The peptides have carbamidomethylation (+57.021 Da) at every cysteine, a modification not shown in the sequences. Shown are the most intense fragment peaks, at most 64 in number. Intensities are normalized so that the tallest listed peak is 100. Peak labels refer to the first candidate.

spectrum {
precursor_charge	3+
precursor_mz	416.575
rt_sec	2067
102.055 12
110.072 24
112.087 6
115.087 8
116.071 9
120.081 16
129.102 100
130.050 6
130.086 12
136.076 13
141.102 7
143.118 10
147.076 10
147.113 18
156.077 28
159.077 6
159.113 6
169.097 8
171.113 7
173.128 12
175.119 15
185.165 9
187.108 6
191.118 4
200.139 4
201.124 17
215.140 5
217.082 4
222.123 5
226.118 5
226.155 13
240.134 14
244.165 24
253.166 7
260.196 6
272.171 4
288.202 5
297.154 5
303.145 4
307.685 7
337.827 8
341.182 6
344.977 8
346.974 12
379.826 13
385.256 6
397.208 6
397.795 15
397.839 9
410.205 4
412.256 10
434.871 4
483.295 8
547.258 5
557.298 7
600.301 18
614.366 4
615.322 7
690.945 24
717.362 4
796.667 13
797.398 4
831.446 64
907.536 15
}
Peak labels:
  147.113 y(1)
  244.165 y(2)
  412.256 y(4)
  483.295 y(5)
  907.536 y(9)
  240.134 b(2)
  341.182 b(3)
  129.102 y(1)-H2O
  130.086 y(1)-NH3
  226.155 y(2)-H2O
  222.123 b(2)-H2O
Leading candidate: [-17.0265]-QKTPAQKAPAPK, 90%
Matched intensity: 30% | Bonds covered: 6 of 11 | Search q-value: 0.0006 | Precursor neutral mass: 1246.703 Da | Residues whose order the peaks leave open: Q1-K2, P4-K7, P9-A10

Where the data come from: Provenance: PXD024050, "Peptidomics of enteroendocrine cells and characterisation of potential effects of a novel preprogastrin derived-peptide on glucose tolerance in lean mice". Sample species: Mus musculus. The samples were not digested with a protease. Acquired on Q Exactive.